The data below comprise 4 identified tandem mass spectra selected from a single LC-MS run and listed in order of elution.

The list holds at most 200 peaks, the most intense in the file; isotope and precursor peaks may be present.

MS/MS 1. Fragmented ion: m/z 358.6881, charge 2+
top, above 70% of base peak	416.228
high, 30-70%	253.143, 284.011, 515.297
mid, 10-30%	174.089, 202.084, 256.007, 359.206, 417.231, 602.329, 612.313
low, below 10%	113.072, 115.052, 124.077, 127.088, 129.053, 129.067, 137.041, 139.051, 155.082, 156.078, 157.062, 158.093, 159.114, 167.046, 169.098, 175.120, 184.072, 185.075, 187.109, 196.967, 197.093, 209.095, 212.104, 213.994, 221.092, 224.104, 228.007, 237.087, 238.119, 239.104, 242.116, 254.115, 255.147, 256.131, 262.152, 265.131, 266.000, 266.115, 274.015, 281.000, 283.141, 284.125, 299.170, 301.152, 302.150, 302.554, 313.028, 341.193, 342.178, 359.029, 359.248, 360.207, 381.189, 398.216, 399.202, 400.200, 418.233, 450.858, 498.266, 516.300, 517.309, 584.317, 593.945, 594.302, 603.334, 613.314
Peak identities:
- y1, 175.120
- y2, 262.152
- y4, 416.228
- y5, 515.297
- y6, 602.329
- b2, 202.084
- b3, 301.152
- y1-NH3, 158.093
- y3-H2O, 341.193
- y3-NH3, 342.178
- y4-H2O, 398.216
- y4-NH3, 399.202
- y5-NH3, 498.266
- y6-H2O, 584.317
- b2-H2O, 184.072
- b3-H2O, 283.141
- b3-NH3, 284.125
- a2, 174.089
- int. GP-CO, 127.088
- int. GP, 155.082
- int. SV-CO, 159.114
- int. SV-H2O, 169.098
- int. SV, 187.109
- int. GPS-H2O, 224.104
- int. GPS, 242.116
- b2-H2O isotope, 185.075
- y4 isotope, 417.231
- y4 2nd isotope, 418.233
- y5 isotope, 516.300
- y6 isotope, 603.334
Proposed sequence: NSVGPSR
Match probability: 99%
Measured neutral mass: 715.362 Da

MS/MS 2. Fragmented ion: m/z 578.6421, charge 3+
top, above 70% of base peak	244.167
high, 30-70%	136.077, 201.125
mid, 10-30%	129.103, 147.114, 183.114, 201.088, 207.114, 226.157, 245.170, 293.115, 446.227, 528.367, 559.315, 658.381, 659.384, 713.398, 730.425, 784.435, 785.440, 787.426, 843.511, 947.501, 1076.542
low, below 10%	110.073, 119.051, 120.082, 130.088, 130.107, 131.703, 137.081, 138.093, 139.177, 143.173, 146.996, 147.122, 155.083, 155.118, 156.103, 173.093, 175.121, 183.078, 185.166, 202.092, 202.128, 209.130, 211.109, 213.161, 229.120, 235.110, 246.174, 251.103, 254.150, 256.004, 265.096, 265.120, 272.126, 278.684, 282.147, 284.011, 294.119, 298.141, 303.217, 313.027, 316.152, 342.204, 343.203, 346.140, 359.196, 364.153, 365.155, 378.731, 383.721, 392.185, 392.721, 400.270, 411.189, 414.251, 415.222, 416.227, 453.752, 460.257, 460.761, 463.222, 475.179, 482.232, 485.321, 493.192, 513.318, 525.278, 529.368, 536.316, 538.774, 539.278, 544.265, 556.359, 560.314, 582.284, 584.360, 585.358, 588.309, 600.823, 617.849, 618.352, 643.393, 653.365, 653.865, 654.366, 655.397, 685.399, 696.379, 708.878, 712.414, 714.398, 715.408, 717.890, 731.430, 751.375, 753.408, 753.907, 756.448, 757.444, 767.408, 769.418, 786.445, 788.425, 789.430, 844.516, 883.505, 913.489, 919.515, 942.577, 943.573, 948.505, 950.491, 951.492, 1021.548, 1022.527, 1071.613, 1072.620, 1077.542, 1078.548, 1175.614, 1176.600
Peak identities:
- y1, 175.121
- y2, 303.217
- y4, 528.367
- y5, 643.393
- y6, 730.425
- y7, 843.511
- y8, 942.577
- y9, 1071.613
- y9++, 536.316
- y10++, 617.849
- y11++, 653.365
- y12++, 717.890
- y13++, 753.408
- b2, 229.120
- y6-H2O, 712.414
- y6-NH3, 713.398
- y12-H2O++, 708.878
- b2-H2O, 211.109
- b3-H2O, 282.147
- b4-H2O, 411.189
- b5-H2O, 482.232
- a2, 201.125
- int. AEA, 272.126
- int. LSD-H2O, 298.141
- int. LSD, 316.152
- int. EVL, 342.204
- int. EAY-H2O, 346.140
- int. EAY, 364.153
- int. YEV, 392.185
- int. VLSD, 415.222
- int. AYEV, 463.222
- imm. Y, 136.077
- imm. Y isotope, 137.081
- a2 isotope, 202.128
- int. EAY isotope, 365.155
- y4 isotope, 529.368
- y10++ isotope, 618.352
- y11++ isotope, 653.865
- y11++ 2nd isotope, 654.366
- y6-NH3 isotope, 714.398
- y6-NH3 2nd isotope, 715.408
- y6 isotope, 731.430
- y13++ isotope, 753.907
- y7 isotope, 844.516
- y8 isotope, 943.573
- y9 isotope, 1072.620
Proposed sequence: EVAEAYEVLSDPKKR
Match probability: 99%
Measured neutral mass: 1732.904 Da

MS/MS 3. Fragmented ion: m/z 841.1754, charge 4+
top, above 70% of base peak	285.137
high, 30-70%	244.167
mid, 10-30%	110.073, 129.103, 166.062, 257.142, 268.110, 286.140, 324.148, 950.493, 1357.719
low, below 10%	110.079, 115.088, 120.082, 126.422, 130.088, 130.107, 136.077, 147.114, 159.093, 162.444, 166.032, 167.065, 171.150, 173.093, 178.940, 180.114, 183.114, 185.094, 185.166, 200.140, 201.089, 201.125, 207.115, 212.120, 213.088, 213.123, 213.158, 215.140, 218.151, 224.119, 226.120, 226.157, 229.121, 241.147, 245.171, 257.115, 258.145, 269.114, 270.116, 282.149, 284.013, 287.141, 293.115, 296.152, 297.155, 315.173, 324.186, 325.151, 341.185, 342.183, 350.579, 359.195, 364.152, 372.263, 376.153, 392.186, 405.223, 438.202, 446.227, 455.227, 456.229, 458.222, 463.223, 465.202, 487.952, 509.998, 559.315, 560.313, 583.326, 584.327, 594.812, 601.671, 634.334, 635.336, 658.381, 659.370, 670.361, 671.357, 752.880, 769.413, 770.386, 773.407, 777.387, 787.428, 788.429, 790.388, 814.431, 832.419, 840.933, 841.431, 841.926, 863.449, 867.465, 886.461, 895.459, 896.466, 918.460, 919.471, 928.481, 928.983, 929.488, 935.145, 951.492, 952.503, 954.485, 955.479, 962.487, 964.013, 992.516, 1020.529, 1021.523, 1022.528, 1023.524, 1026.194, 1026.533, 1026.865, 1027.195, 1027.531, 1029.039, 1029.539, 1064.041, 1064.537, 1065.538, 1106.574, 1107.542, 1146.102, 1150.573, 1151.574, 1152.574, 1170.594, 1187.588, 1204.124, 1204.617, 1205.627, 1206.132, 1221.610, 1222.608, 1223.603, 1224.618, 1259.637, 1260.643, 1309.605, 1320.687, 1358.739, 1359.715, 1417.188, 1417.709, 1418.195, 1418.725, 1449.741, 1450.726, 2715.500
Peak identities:
- y1, 147.114
- y2, 244.167
- y3, 359.195
- y4, 446.227
- y5, 559.315
- y6, 658.381
- y7, 787.428
- y8, 950.493
- y9, 1021.523
- y10, 1150.573
- y11, 1221.610
- y12, 1320.687
- y21++, 1204.124
- y27+++, 1026.194
- b2, 285.137
- b8, 954.485
- b20++, 1170.594
- y1-H2O, 129.103
- y1-NH3, 130.088
- y2-H2O, 226.157
- y3-H2O, 341.185
- y7-H2O, 769.413
- b25-NH3++, 1449.741
- a2, 257.142
- precursor++++, 840.933
- int. AE-CO, 173.093
- int. LS-H2O, 183.114
- int. SP, 185.094
- int. AE, 201.089
- int. LS, 201.125
- int. PD, 213.088
- int. PQ, 226.120
- int. EV, 229.121
- int. EK, 258.145
- int. YE, 293.115
- int. EAY, 364.152
- int. YEV, 392.186
- int. PDKN, 455.227
- int. AYEV, 463.223
- int. PDKNK, 583.326
- int. PDKNKS, 670.361
- imm. H, 110.073
- imm. F, 120.082
- imm. Y, 136.077
- y1-H2O isotope, 130.107
- y2 isotope, 245.171
- b2 isotope, 286.140
- b2 2nd isotope, 287.141
- int. PDKN isotope, 456.229
- y5 isotope, 560.313
- int. PDKNK isotope, 584.327
- y7 isotope, 788.429
- y8 isotope, 951.492
- y8 2nd isotope, 952.503
- y9 isotope, 1022.528
- y9 2nd isotope, 1023.524
- y27+++ isotope, 1026.533
- y27+++ 2nd isotope, 1026.865
- y27+++ 3rd isotope, 1027.195
- y10 isotope, 1151.574
- y10 2nd isotope, 1152.574
- y21++ isotope, 1204.617
- y11 isotope, 1222.608
- y11 2nd isotope, 1223.603
Proposed sequence: FHPDKNKSPQAEEKFKEVAEAYEVLSDPK picked at isotope +1
Match probability: 90%
Measured neutral mass: 3360.672 Da (M+1 peak)

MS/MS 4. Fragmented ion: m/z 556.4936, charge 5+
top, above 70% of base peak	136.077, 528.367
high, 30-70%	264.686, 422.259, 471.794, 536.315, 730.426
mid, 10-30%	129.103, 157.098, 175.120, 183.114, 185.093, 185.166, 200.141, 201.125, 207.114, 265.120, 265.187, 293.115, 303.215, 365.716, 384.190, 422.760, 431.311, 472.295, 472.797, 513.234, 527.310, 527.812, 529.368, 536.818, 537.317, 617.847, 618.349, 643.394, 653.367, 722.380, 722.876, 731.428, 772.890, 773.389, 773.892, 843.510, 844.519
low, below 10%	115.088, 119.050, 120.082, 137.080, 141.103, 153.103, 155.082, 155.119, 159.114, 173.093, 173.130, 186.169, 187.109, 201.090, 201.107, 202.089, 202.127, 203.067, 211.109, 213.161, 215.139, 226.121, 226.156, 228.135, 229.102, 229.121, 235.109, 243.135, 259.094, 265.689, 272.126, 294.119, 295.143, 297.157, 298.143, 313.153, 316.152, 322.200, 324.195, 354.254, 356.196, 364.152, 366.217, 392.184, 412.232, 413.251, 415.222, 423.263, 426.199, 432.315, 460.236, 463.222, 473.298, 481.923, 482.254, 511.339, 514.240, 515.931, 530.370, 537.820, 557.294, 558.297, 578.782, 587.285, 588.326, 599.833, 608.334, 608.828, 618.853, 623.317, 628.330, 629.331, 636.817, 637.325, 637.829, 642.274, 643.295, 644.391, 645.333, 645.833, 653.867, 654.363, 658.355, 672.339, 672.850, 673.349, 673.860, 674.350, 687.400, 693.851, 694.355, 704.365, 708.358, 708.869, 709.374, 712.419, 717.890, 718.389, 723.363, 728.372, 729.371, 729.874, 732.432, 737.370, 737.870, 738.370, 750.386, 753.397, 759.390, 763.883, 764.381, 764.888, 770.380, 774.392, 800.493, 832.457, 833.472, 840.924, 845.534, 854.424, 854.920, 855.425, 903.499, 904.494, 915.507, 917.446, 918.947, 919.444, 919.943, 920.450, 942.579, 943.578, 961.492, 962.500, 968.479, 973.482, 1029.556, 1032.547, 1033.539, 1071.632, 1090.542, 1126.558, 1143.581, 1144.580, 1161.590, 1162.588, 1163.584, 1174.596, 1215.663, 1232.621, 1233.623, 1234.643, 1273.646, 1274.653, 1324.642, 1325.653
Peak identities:
- y1, 175.120
- y2, 303.215
- y3, 431.311
- y4, 528.367
- y4++, 264.686
- y5, 643.394
- y5++, 322.200
- y5+++, 215.139
- y6, 730.426
- y6++, 365.716
- y7, 843.510
- y7++, 422.259
- y8, 942.579
- y8++, 471.794
- y9, 1071.632
- y9++, 536.315
- y10++, 617.847
- y10+++, 412.232
- y11++, 653.367
- y12++, 717.890
- b2, 185.093
- b3, 313.153
- b4, 384.190
- b5, 513.234
- b6, 642.274
- b7, 770.380
- b8, 917.446
- b11, 1273.646
- b11++, 637.325
- b12++, 672.850
- b13++, 737.370
- b14++, 772.890
- b15++, 854.424
- b16++, 918.947
- b17++, 968.479
- y4-NH3, 511.339
- y6-H2O, 712.419
- y7-H2O++, 413.251
- y9-H2O++, 527.310
- y12-NH3++, 709.374
- b3-H2O, 295.143
- b11-H2O++, 628.330
- b14-H2O++, 763.883
- a2, 157.098
- a4, 356.196
- int. AE-CO, 173.093
- int. LS-CO, 173.130
- int. LS-H2O, 183.114
- int. VL-CO, 185.166
- int. AE, 201.090
- int. LS, 201.125
- int. SD, 203.067
- int. AY-CO, 207.114
- int. EV-H2O, 211.109
- int. VL, 213.161
- int. PQ, 226.121
- int. PK, 226.156
- int. EV, 229.121
- int. AY, 235.109
- int. EE, 259.094
- int. YE-CO, 265.120
- int. AEA, 272.126
- int. YE, 293.115
- int. PQA, 297.157
- int. LSD-H2O, 298.143
- int. LSD, 316.152
- int. PKK, 354.254
- int. EAY, 364.152
- int. YEV, 392.184
- int. VLSD, 415.222
- int. PQAE, 426.199
- int. AYEV, 463.222
- imm. F, 120.082
- imm. Y, 136.077
- imm. Y isotope, 137.080
- int. VL-CO isotope, 186.169
- int. LS isotope, 202.127
- y4++ isotope, 265.187
- y4++ 2nd isotope, 265.689
- int. YE isotope, 294.119
- y6++ isotope, 366.217
- y7++ isotope, 422.760
- y7++ 2nd isotope, 423.263
- y3 isotope, 432.315
- y8++ isotope, 472.295
- y8++ 2nd isotope, 472.797
- y8++ 3rd isotope, 473.298
- b5 isotope, 514.240
- y9-H2O++ isotope, 527.812
- y4 isotope, 529.368
- y4 2nd isotope, 530.370
- y9++ isotope, 536.818
- y9++ 2nd isotope, 537.317
- y9++ 3rd isotope, 537.820
- y10++ isotope, 618.349
- y10++ 2nd isotope, 618.853
- b11++ isotope, 637.829
- y11++ isotope, 653.867
- y11++ 2nd isotope, 654.363
- b12++ isotope, 673.349
- y12++ isotope, 718.389
- y6 isotope, 731.428
- y6 2nd isotope, 732.432
- b13++ isotope, 737.870
- b13++ 2nd isotope, 738.370
- b14-H2O++ isotope, 764.381
- b14-H2O++ 2nd isotope, 764.888
- b14++ isotope, 773.389
- b14++ 2nd isotope, 773.892
- b14++ 3rd isotope, 774.392
- y7 isotope, 844.519
- b15++ isotope, 854.920
- b15++ 2nd isotope, 855.425
- b16++ isotope, 919.444
- b16++ 2nd isotope, 919.943
- b16++ 3rd isotope, 920.450
- y8 isotope, 943.578
- b11 isotope, 1274.653
Proposed sequence: SPQAEEKFKEVAEAYEVLSDPKKR
Match probability: 99%
Measured neutral mass: 2777.432 Da

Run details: The sample was taken from Homo sapiens. Digestion: trypsin. The technique used to fragment the peptides was HCD.